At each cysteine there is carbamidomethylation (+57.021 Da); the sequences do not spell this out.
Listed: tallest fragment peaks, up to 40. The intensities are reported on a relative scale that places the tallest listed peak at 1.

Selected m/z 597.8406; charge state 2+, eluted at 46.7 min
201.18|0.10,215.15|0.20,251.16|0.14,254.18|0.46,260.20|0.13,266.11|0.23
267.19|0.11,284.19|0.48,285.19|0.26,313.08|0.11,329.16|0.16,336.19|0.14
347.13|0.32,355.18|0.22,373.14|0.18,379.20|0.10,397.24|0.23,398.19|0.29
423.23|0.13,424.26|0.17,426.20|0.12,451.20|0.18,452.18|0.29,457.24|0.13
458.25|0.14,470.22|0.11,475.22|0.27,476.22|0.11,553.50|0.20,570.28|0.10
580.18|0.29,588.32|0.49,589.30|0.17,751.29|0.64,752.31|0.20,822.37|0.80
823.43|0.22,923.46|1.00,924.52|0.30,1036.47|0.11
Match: ASLTAYIQSLK
Conf.: very strong, 99%
Elemental formula: C54H91N13O17; Calculated monoisotopic mass: 1193.6656 Da; Precursor error: +0.9 ppm; Backbone bonds with an ion: 8 of 10; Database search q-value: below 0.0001; Protein: Iron permease EfeU (efeU, P39595); Location: 127-137; Species: Bacillus subtilis; Measured neutral mass: 1193.667 Da; Order taken from the database: A1-S2, L10-K11
Peak annotations: 923.46: y8, 822.37: y7, 751.29: y6, 588.32: y5, 254.18: b3-H2O, 347.13: y3, 924.52: y8 13C, 475.22: y4, 823.43: y7 13C, 355.18: b4-H2O, 752.31: y6 13C, 373.14: b4, 589.30: y5 13C, 329.16: y3-H2O, 458.25: y4-NH3, 260.20: y2, 457.24: y4-H2O, 426.20: b5-H2O, 1036.47: y9, 476.22: y4 13C, 570.28: y5-H2O

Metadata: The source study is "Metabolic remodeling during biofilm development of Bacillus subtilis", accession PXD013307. Taxon: Bacillus subtilis subsp. subtilis NCIB 3610 = ATCC 6051 = DSM 10. Experimental condition: strain: NCIB 3610; material: pellicle biofilm cells; time: 28 h. Cleavage enzyme: trypsin. Note that fragmentation was by HCD. Fragment masses are of low resolution, good to about 0.5 m/z.